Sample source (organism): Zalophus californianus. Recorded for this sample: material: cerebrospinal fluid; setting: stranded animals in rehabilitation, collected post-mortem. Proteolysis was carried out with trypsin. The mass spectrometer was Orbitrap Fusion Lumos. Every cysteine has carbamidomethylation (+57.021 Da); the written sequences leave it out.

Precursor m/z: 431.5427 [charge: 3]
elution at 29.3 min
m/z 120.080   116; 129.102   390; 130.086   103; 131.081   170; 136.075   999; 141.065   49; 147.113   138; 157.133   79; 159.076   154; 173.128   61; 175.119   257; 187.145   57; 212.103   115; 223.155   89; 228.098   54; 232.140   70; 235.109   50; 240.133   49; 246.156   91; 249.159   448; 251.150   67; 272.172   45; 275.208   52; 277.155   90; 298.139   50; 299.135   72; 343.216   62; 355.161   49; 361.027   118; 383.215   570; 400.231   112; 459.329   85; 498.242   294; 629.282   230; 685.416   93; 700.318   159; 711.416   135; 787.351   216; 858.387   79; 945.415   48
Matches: {"YLASASAMDHAR": 0.99}
Mods: none
Molecular formula: C54H85N17O18S
Theoretical neutral mass: 1291.5979 Da
Error: +6.5 ppm
Cleavages seen: 10 of 11
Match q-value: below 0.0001
Source protein: Myelin basic protein (LOC113912685, A0A6J2BJE3)
Location: 148-159
Organism: Zalophus californianus
Measured neutral mass: 1291.606 Da
Order not shown by the fragments: Y1-L2
Peak annotations:
int AS-CO 131.081
imm(Y) 136.075
int AS-H2O 141.065
int AS 159.076
y1 175.119
y2 246.156
a2 249.159
b2 277.155
y3 383.215
y4 498.242
y5 629.282
y6 700.318
y7 787.351
y8 858.387
y9 945.415